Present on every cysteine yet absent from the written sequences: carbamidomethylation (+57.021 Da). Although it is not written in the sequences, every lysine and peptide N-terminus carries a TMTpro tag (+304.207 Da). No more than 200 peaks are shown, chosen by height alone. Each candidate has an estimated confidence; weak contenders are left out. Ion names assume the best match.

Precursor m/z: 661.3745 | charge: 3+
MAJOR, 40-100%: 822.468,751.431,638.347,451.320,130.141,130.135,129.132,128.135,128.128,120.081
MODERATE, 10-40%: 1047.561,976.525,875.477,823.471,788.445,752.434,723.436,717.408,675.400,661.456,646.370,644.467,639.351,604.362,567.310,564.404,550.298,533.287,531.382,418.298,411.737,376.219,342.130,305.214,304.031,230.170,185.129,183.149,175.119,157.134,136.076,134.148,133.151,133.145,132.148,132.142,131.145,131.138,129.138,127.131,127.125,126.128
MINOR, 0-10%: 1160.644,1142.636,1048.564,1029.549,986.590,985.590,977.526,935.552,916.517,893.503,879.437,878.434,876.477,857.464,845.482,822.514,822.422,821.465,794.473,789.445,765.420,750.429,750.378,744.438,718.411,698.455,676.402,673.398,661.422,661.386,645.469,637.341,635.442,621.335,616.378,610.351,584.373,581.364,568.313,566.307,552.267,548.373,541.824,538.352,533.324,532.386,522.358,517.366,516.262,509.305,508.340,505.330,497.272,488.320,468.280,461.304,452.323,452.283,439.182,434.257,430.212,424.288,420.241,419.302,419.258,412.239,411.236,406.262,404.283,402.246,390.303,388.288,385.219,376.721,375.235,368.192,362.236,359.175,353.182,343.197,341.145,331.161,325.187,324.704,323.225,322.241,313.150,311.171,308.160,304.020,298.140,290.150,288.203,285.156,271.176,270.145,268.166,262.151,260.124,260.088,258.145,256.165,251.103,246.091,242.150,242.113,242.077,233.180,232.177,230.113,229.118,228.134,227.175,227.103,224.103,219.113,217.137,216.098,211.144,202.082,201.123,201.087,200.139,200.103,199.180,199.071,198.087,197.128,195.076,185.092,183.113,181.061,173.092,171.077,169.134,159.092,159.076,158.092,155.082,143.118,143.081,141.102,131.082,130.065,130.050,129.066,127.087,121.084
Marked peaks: y1 +R (175.119); y2 +I (288.203); y3 +N (402.246); y4 +M (533.287); y5 +L (646.370); y6 +A (717.408); y7 +A (788.445); y8 +S (875.477); y9 +T (976.525); y10 +A (1047.561); y11 +L (1160.644); b1 +F (452.283); b2 +D (567.310); b3 +A (638.347); b4 +L (751.431); b5 +A (822.468); b6 +L (935.552); y1-NH3 (158.092); y2-NH3 (271.176); y3-NH3 (385.219); y4-NH3 (516.262); y8-H2O (857.464); y10-H2O (1029.549); y11-H2O (1142.636); a1 (424.288); a3 (610.351); a4 (723.436); a5 (794.473); internal SA-CO (131.082); internal AA (143.081); internal AT-H2O (155.082); internal AL-CO (157.134); internal SA (159.076); internal AT (173.092); internal AL (185.129); internal NI-CO (200.139); internal NI (228.134); internal SAA (230.113); internal ATS-H2O (242.113); internal MN (246.091); internal ALA (256.165); internal ATS (260.124); internal ATSA (331.161); internal SAAL (343.197); internal LMN (359.175); internal ALMN (430.212); immonium F (120.081); whole tag (305.214); reporter (126.128); reporter (127.125); reporter (127.131); reporter (128.128); reporter (128.135); reporter (129.132); reporter (129.138); reporter (130.135); reporter (130.141); reporter (131.138); reporter (131.145); reporter (132.142); reporter (132.148); reporter (133.145); reporter (133.151); reporter (134.148); immonium F isotope (121.084); b2 isotope (568.313); b3 isotope (639.351); y6 isotope (718.411); b4 isotope (752.434); y7 isotope (789.445); b5 isotope (823.471); y8 isotope (876.477); y9 isotope (977.526); y10 isotope (1048.564)
Peptide candidates:
* FDALALATSAALMNIR, 0.99
Modified residues: only the fixed ones | Molecular formula: C82[13C]7H149N21[15N]2O25S | Precursor mass error: +1.3 ppm | Share of listed intensity explained: 66% | Precursor neutral mass: 1981.102 Da | Order taken from the database: none

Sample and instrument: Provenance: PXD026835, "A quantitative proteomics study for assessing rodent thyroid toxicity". The sample was sourced from Rattus norvegicus. Conditions of this sample: strain: Wistar (RjHan:WI), male; material: liver; fraction: 2. Peptides were produced with trypsin as the protease. These are HCD spectra acquired on Q Exactive HF.